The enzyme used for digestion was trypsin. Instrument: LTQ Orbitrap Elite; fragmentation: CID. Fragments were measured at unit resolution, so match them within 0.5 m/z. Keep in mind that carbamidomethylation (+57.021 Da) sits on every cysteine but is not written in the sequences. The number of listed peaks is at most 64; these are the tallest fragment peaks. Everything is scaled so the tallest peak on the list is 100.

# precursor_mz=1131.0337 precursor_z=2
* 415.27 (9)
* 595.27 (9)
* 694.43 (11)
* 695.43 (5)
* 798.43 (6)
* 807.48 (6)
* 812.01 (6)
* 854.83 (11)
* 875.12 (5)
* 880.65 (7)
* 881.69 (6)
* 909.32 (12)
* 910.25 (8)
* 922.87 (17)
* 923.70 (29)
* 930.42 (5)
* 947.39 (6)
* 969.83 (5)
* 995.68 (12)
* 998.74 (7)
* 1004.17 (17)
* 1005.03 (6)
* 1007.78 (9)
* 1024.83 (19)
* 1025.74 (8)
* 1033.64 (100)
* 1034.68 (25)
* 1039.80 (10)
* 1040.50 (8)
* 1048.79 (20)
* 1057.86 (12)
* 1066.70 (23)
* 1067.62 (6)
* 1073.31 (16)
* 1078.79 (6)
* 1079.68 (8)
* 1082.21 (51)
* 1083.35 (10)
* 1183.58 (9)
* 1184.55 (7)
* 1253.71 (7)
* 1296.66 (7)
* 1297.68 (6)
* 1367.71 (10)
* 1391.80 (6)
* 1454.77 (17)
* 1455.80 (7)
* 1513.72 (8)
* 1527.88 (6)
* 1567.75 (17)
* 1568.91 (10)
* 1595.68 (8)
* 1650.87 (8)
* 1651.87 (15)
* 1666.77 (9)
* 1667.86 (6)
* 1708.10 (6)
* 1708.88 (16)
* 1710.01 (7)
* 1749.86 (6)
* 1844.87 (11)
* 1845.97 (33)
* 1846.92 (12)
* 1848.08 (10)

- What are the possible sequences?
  {"CSPHLVLSALTSDNHGATYAF": 0.99}

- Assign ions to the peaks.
  880.65: y8; 995.68: y9; 1082.21: y10; 1183.58: y11; 1296.66: y12; 1367.71: y13; 1454.77: y14; 1567.75: y15; 1666.77: y16; 1007.78: y19++; 595.27: b5; 694.43: b6; 807.48: b7; 1078.79: b10; 1048.79: b20++; 998.74: y19-H2O++; 947.39: b9-H2O; 1844.87: b18-NH3; 695.43: b6 13C; 1083.35: y10 13C; 1184.55: y11 13C; 1297.68: y12 13C; 1455.80: y14 13C; 1568.91: y15 13C; 1667.86: y16 13C

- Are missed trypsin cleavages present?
  No missed sites.

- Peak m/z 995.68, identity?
  m/z 995.68 is y9: the last 9 residues (DNHGATYAF), charge 1+.